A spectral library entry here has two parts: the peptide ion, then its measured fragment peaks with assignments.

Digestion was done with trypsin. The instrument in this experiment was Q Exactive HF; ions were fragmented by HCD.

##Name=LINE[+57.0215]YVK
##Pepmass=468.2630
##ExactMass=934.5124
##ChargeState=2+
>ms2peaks
(120.08) 454
(127.09) 90
(128.13) 219
(129.07) 94
(129.10) 678 "y1-H2O"
(130.09) 294 "y1-NH3"
(132.08) 78
(133.04) 90
(136.08) 519 "immonium Y"
(141.07) 61
(141.10) 108
(143.12) 268
(147.11) 373 "y1"
(155.12) 62
(158.09) 93
(159.08) 167
(167.09) 295
(169.10) 59
(169.13) 66
(175.12) 410
(177.10) 209
(185.16) 64
(197.13) 89
(199.18) 999 "a2"
(201.12) 66
(212.10) 62
(213.09) 88
(227.17) 70 "b2"
(232.14) 69
(235.14) 112
(244.16) 128
(246.13) 59
(246.18) 107 "y2"
(250.12) 368
(258.14) 68
(273.12) 199
(290.14) 79
(301.11) 621
(336.80) 70
(355.16) 139
(379.80) 85
(409.24) 123 "y3"
(414.19) 119
(444.22) 66
(447.15) 77
(464.18) 414 "int(NE[+57.0215]Y)"
(489.24) 145
(531.23) 63
(544.32) 199
(563.25) 85 "int(NE[+57.0215]YV)"
(580.15) 80
(595.31) 84 "y4"
(617.30) 109
(657.40) 165
(665.31) 87
(692.32) 95 "y5-NH3"
(694.29) 281
(709.35) 485 "y5"
(710.35) 144
(759.41) 73
(779.48) 59
(793.36) 139
(803.36) 117
(822.43) 156 "y6"
Confidence in the match: 0.90

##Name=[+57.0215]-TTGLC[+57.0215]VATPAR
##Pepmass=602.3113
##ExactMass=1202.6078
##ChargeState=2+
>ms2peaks
(120.08) 258
(127.05) 239
(128.13) 578
(129.10) 642
(130.09) 254
(131.08) 186 "a1"
(132.08) 107
(133.04) 239 "immonium C(cam)"
(136.08) 108
(141.10) 137
(143.12) 143
(147.11) 276
(158.09) 348 "y1-NH3"
(159.08) 186 "b1"
(167.09) 999
(169.10) 235
(175.12) 606 "y1"
(180.10) 223
(184.07) 802
(186.12) 341
(187.11) 161
(202.08) 427
(210.12) 184
(214.12) 186
(215.10) 147
(230.17) 107
(238.12) 140
(242.11) 381 "b2-H2O"
(251.10) 143
(258.14) 237
(259.10) 260
(260.12) 154 "b2"
(270.14) 349 "int(ATP)"
(274.19) 158
(283.18) 141
(290.15) 222
(315.17) 386
(324.13) 124
(326.18) 196 "y3-NH3"
(327.17) 214
(331.14) 112 "int(GLC[+57.0215])"
(342.15) 139
(343.21) 165 "y3"
(372.19) 181
(383.20) 118
(400.23) 148
(429.28) 254
(488.26) 165
(510.19) 181
(515.30) 235 "y5"
(572.32) 282
(614.36) 152 "y6"
(633.28) 156
(636.24) 146
(657.26) 113
(671.38) 125
(765.28) 108
(774.40) 391 "y7"
(798.23) 124
(803.37) 246
(831.41) 270
(860.40) 199
(861.42) 179 "b8"
(944.50) 550 "y9"
Confidence in the match: 0.85